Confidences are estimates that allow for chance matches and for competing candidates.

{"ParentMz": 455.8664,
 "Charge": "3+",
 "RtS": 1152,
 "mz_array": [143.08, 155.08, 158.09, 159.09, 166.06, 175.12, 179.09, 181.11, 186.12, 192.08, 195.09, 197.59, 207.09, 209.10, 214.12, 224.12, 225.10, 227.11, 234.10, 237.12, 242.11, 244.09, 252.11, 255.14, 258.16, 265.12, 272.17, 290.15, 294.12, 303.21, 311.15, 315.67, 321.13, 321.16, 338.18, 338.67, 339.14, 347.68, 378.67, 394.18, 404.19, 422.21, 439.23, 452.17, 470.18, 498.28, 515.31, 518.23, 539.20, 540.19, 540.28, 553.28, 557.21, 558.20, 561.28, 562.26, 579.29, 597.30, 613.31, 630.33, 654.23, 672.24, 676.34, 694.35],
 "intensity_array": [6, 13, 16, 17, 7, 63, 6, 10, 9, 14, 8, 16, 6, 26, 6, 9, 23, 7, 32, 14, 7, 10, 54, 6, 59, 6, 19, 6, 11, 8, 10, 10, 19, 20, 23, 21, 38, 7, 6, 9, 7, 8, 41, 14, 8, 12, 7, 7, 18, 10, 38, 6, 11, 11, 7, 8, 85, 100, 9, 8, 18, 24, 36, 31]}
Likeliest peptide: GGHSMSDPGTTYR (prob. 99%)
Precursor error: -0.4 ppm
Intensity explained: 68%
Bonds covered: 10 of 12
Species: Madurella mycetomatis
Observed mass: 1364.577 Da
Specificity: one end was not made by the enzyme
Order not fixed by the main ion series: G1-H3
Peak identities:
int PG: 155.08
y1-NH3: 158.09
y1: 175.12
int GH: 195.09
int HS-H2O: 207.09
a3: 224.12
int HS: 225.10
b3-H2O: 234.10
int TY-CO: 237.12
b3: 252.11
int TY: 265.12
y5-H2O²⁺: 290.15
a4: 311.15
b4-H2O: 321.13
y2: 338.18
y6-H2O²⁺: 338.67
b4: 339.14
y6²⁺: 347.68
y3-NH3: 422.21
y3: 439.23
b5-H2O: 452.17
b5: 470.18
b6-H2O: 539.20
y4: 540.28
b6: 557.21
y5-H2O: 579.29
y5: 597.30
b7-H2O: 654.23
b7: 672.24
y6-H2O: 676.34
y6: 694.35

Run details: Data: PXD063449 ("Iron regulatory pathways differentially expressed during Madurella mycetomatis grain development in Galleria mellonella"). The specimen is from Madurella mycetomatis. Madurella mycetomatis grain formation was studied in a Galleria mellonella larval infection model by transcriptomics. Sample conditions: strain: MM55; material: mycelia; treatment: iron limitation; time: 7 days; medium: iron-deplete yeast nitrogen base with glucose and glutamine, pH 6.5; extract: SDS lysate, FASP tryptic digest. enzyme=trypsin. Run on Q Exactive, fragmented with HCD.